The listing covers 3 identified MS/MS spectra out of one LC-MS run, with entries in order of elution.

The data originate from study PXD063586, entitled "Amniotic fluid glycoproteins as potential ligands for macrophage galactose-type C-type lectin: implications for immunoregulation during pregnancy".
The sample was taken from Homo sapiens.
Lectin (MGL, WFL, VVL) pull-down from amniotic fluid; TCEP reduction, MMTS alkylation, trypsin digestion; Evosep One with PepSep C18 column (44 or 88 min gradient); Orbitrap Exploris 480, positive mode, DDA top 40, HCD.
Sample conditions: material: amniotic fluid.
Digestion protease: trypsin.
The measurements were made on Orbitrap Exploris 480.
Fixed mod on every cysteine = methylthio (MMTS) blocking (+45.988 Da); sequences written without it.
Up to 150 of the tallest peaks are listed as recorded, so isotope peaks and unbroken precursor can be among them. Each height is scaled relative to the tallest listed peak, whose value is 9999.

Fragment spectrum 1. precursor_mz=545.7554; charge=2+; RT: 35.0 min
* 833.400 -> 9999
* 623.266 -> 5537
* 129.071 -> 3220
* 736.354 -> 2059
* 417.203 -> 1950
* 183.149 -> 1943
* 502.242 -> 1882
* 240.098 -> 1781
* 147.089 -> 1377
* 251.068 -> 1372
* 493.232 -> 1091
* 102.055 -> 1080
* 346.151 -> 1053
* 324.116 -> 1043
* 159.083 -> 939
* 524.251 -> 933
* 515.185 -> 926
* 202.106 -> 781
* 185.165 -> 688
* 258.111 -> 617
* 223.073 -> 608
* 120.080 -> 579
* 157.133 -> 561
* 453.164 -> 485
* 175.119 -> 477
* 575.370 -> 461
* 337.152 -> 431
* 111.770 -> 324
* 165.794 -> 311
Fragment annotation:
y1 +R	175.119
y2 +C	324.116
y3 +E	453.164
y5 +GL	623.266
y6 +L	736.354
y7 +P	833.400
y7^2+	417.203
b2 +EQ	258.111
b2-H2O	240.098
b3-H2O	337.152
a1	102.055
Plausible peptides: {"EQPLGLECR": "near certain"}
Cleavages seen: 6 of 8
Source protein: Mucin-5B (MUC5B, Q9HC84)
Species: Homo sapiens
Termini: one end was not made by the enzyme

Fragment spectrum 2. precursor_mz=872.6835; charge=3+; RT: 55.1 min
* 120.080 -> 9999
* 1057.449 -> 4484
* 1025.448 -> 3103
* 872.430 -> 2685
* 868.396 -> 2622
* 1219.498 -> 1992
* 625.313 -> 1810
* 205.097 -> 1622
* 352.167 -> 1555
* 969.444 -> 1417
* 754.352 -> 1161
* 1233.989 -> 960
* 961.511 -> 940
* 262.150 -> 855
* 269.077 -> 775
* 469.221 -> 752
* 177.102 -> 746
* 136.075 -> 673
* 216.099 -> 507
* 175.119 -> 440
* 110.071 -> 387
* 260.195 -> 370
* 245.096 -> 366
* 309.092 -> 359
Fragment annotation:
y1 +R	175.119
y3 +MY	469.221
y5 +GV	625.313
y6 +E	754.352
y7 +N	868.396
y8 +T	969.444
y10 +CT	1219.498
y18^2+	1057.449
y21^2+ +GFC	1233.989
b2 +FG	205.097
b3 +F	352.167
y18-CH4SO^2+	1025.448
a2	177.102
int TN	216.099
int PM(+15.99)	245.096
imm(H)	110.071
imm(F)	120.080
imm(Y)	136.075
Plausible peptides: {"FGFCPM(+15.99)AAHEEICTTNEGVMYR with an M+2 precursor": "near certain"}
Cleavages seen: 11 of 21
Source protein: Fibronectin (FN1, P02751)
Species: Homo sapiens

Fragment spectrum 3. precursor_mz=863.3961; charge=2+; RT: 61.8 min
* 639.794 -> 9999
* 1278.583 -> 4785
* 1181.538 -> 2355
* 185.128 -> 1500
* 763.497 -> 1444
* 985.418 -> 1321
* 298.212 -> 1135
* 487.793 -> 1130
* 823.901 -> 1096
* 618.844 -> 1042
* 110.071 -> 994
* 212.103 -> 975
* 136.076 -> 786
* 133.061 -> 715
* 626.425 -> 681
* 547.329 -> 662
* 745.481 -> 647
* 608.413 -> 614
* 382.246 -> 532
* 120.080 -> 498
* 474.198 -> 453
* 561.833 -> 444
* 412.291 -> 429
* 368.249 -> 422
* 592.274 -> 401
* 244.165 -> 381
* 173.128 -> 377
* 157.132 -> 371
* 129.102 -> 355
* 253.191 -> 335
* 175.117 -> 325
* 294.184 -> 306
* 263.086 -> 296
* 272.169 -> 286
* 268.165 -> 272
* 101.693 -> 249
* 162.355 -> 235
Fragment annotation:
y1 +R	175.117
y9	985.418
y11 +PV	1181.538
y12 +P	1278.583
y12^2+	639.794
b2 +LA	185.128
b3 +L	298.212
a2	157.132
int LC	263.086
int PPV	294.184
Plausible peptides: {"LALCPPVSASCSEVTR with an M+1 precursor": "very likely"}
Cleavages seen: 6 of 15
Source protein: Insulin-like growth factor-binding protein 1 (IGFBP1, P08833)
Species: Homo sapiens